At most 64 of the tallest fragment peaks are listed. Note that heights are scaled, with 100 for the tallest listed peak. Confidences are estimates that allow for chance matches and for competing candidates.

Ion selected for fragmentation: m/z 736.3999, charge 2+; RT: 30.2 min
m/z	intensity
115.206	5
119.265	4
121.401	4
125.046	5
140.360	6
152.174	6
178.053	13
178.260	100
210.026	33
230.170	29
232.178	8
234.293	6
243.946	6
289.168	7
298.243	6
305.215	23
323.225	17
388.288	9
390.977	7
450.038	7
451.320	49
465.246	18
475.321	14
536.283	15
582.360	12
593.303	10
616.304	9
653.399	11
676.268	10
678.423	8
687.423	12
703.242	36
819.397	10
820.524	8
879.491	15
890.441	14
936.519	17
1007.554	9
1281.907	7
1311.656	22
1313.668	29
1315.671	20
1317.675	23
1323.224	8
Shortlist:
#1 (tmtpro)-C(cam)AGPEAMK(tmtpro), probability 0.99
Chemical formula: C50[13C]14H108N12[15N]4O18S2
Intensity explained: 30%
Backbone bonds with an ion: 6 of 7
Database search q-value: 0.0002
Order not shown by the fragments: P4-E5
Peak identities: whole tag (305.215), y1 (451.320), b1 (465.246), b2 (536.283), y2 (582.360), b3 (593.303), y3 (653.399), b5 (819.397), y5 (879.491), b6 (890.441), y6 (936.519), y7 (1007.554)

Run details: Species: Mus musculus. Experimental condition: material: heart. Digestion of the proteins employed trypsin. How were the spectra acquired? On Orbitrap Fusion Lumos, using HCD.